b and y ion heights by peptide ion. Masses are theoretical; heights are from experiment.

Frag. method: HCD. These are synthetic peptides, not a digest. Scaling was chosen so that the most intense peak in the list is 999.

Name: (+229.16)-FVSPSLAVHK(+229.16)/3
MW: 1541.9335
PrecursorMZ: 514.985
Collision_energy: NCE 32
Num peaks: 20
257.171 749 y2(2+)
306.705 170 y3(2+)
342.224 140 y4(2+)
376.276 569 y1
398.766 30 y5(2+)
476.307 80 b2
490.808 40 y7(2+)
513.335 999 y2
534.324 30 y8(2+)
563.339 190 b3
583.858 20 y9(2+)
584.340 30 b9(2+)
612.403 230 y3
683.440 140 y4
747.424 390 b5
796.524 10 y5
860.508 170 b6
883.556 20 y6
931.545 290 b7
1030.613 130 b8

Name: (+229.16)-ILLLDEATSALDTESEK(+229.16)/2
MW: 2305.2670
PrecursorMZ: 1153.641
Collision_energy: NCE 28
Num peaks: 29
343.254 589 b1
376.276 480 y1
456.338 559 b2
505.318 120 y2
569.422 729 b3
592.350 370 y3
682.506 619 b4
721.393 120 y4
797.533 999 b5
822.441 719 y5
926.576 430 b6
937.468 340 y6
982.517 20 y16(2+)
997.613 440 b7
1050.552 300 y7
1098.661 340 b8
1121.589 280 y8
1185.693 160 b9
1208.621 340 y9
1256.730 120 b10
1309.668 340 y10
1369.814 160 b11
1380.706 270 y11
1484.841 230 b12
1509.748 330 y12
1624.775 180 y13
1714.931 40 b14
1737.859 130 y14
1964.027 80 y16

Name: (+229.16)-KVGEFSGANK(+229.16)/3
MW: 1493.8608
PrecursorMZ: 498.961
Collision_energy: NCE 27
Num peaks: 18
309.692 80 y4(2+)
322.202 80 b4(2+)
353.208 190 y5(2+)
376.276 500 y1
395.737 90 b5(2+)
426.742 190 y6(2+)
439.253 160 b6(2+)
457.334 240 b2
467.763 140 b7(2+)
490.319 999 y2
503.282 140 b8(2+)
514.355 180 b3
561.356 390 y3
618.377 849 y4
643.398 679 b4
705.409 460 y5
790.466 280 b5
877.498 150 b6

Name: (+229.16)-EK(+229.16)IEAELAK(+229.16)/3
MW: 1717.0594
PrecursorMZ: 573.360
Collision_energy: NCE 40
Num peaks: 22
358.739 290 b2(2+)
376.276 490 y1
415.281 190 b3(2+)
447.313 629 y2
479.802 739 b4(2+)
515.321 320 b5(2+)
560.397 390 y3
579.842 999 b6(2+)
636.384 300 b7(2+)
671.903 160 b8(2+)
680.434 170 y8(2+)
689.440 240 y4
716.471 110 b2
760.477 400 y5
829.555 70 b3
889.519 280 y6
958.597 150 b4
1002.603 240 y7
1029.635 90 b5
1158.677 270 b6
1271.761 80 b7
1342.798 40 b8

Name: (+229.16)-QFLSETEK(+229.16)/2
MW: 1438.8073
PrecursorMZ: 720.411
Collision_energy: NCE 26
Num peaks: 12
358.229 989 b1
376.276 579 y1
505.297 769 b2
606.366 500 y3
618.381 659 b3
705.413 300 b4
735.409 290 y4
822.441 869 y5
834.456 420 b5
935.504 669 b6
1064.546 380 b7
1082.593 999 y7

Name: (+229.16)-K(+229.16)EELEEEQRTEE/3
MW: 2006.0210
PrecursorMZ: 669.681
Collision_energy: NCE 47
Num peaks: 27
148.060 180 y1
277.103 30 y2
294.218 180 b1(2+)
358.739 490 b2(2+)
378.151 20 y3
423.260 999 b3(2+)
479.802 310 b4(2+)
534.252 130 y4
544.324 659 b5(2+)
587.428 60 b1
608.845 360 b6(2+)
646.286 20 y10(2+)
662.310 310 y5
673.366 170 b7(2+)
716.471 40 b2
737.396 50 b8(2+)
791.353 160 y6
845.513 60 b3
920.396 130 y7
930.491 70 b11(2+)
958.597 20 b4
1049.438 60 y8
1087.640 30 b5
1162.522 90 y9
1216.682 20 b6
1291.565 50 y10
1420.607 20 y11

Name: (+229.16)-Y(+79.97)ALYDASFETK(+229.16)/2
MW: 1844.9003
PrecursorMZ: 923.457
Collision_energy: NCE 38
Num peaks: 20
376.276 919 y1
473.200 999 b1
477.323 969 y2
544.237 849 b2
606.366 370 y3
657.321 729 b3
753.434 250 y4
820.384 280 b4
840.466 290 y5
911.504 649 y6
935.411 979 b5
1006.448 190 b6
1026.531 270 y7
1093.480 70 b7
1189.594 230 y8
1240.549 20 b8
1302.678 110 y9
1369.591 100 b9
1373.715 130 y10
1470.639 20 b10

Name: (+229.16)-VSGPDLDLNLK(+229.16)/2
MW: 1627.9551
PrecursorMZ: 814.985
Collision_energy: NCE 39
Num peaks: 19
329.239 959 b1
376.276 779 y1
416.271 529 b2
473.292 340 b3
489.360 400 y2
603.403 410 y3
685.372 999 b5
716.487 839 y4
798.456 150 b6
831.514 270 y5
913.483 869 b7
944.598 340 y6
1026.567 170 b8
1059.625 30 y7
1140.610 250 b9
1156.677 150 y8
1213.699 140 y9
1253.694 90 b10
1300.731 310 y10